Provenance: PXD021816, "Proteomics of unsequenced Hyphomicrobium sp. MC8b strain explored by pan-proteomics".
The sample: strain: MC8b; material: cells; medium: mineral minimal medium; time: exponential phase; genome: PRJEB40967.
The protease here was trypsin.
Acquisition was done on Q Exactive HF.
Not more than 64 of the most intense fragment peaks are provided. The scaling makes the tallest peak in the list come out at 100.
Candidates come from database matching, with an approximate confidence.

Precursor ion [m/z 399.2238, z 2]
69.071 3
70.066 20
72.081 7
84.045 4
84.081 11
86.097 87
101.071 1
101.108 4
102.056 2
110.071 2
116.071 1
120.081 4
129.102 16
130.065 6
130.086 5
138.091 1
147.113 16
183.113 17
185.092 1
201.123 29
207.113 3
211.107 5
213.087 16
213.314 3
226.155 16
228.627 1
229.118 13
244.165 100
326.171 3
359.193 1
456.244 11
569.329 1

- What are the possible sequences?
  EVIPDPK
Match probability: 0.99

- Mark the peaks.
  imm P (70.066) | imm V (72.081) | imm E-H2O (84.045) | imm K-NH3 (84.081) | imm L/I (86.097) | imm K (101.108) | a1 (102.056) | y1-H2O (129.102) | y1-NH3 (130.086) | y1 (147.113) | int PD-CO (185.092) | a2 (201.123) | b2-H2O (211.107) | int PD (213.087) | y2-H2O (226.155) | y4++ (228.627) | b2 (229.118) | y2 (244.165) | int IPD (326.171) | y3 (359.193) | y4 (456.244) | y5 (569.329)

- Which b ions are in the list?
  b2.

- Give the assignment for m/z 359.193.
  At m/z 359.193 the ion is y3, which denotes the last 3 residues (DPK), charge 1+.

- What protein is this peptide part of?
  Small ribosomal subunit protein uS7 (rpsG, A0A1I7ND79, Hyphomicrobium facile), residues 11 to 17; number of other genes with the same peptide: 1.

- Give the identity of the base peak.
  m/z 244.165, ion y2, the last 2 residues (PK), charge 1+.